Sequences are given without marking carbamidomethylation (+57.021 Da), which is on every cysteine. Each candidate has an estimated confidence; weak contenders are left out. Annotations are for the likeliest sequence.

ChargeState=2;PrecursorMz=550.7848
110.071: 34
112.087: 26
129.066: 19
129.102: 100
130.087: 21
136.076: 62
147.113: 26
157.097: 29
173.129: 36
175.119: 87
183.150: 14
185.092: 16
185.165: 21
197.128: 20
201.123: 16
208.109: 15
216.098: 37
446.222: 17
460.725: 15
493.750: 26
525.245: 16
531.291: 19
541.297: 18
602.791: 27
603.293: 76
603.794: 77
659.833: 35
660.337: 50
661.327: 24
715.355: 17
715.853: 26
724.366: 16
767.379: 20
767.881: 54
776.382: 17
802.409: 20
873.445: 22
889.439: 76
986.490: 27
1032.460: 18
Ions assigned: 129.10 -> y1-H2O, 147.11 -> y1, 130.09 -> y1-NH3, 446.22 -> y4, 776.38 -> y8
Putative peptide: NPLTAASPDSK (fairly confident)
Monoisotopic mass: 1099.5510 Da; Error: +3.7 ppm; Explained intensity: 14%; From protein: Tubulin-specific chaperone E (TBCE, G1TDT3); Protein positions: 343-353; Taxon: Oryctolagus cuniculus; Observed mass: 1099.555 Da; Residues the ladder does not order: N1-L3, T4-S7, P8-S10

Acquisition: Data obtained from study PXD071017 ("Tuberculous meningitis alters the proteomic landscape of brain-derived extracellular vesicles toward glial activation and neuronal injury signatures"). Source organism: Oryctolagus cuniculus. Conditions of this sample: material: brain-derived extracellular vesicles. Protease: trypsin. These spectra were measured on Orbitrap Exploris 240.